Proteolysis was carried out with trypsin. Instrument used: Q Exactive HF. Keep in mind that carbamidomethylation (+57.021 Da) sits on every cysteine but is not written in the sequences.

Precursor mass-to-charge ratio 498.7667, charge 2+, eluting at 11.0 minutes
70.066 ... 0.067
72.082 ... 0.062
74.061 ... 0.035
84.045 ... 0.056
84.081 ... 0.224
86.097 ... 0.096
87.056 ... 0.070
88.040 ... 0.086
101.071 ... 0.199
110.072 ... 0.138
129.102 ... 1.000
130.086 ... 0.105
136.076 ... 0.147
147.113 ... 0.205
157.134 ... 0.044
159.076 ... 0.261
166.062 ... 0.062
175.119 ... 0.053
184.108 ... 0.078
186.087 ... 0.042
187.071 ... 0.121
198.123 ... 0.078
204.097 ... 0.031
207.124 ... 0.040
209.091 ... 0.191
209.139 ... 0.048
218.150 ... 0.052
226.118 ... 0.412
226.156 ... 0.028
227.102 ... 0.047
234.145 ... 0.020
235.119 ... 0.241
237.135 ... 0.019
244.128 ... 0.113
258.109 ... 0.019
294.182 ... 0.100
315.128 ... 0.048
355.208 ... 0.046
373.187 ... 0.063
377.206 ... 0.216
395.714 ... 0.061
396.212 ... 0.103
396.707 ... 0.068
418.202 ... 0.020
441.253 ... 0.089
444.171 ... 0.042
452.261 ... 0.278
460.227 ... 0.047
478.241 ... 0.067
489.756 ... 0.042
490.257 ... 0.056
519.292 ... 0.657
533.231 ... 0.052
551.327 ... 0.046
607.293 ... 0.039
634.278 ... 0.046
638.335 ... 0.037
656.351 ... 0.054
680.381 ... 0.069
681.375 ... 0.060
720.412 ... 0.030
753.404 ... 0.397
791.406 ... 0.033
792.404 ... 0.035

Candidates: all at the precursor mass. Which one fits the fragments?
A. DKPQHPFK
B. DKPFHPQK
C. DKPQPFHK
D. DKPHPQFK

The peptide is DKPHPQFK (D).

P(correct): 99%
Peak identities:
ion	m/z
y1-18	129.102
y4	519.292
b2-18	226.118
y6	753.404
Imm-K-17	84.081
y6^2	377.206
y1	147.113
Imm-Q	101.071
Imm-H	110.072
b2	244.128
y1-17	130.086
y2	294.182
y7^2	441.253
a1	88.040
b4	478.241
Imm-P	70.066
internal PQF	373.187
prec-17^2	490.257
Imm-Q-17	84.045
y5	656.351
b4-18	460.227
b2-17	227.102
prec-18^2	489.756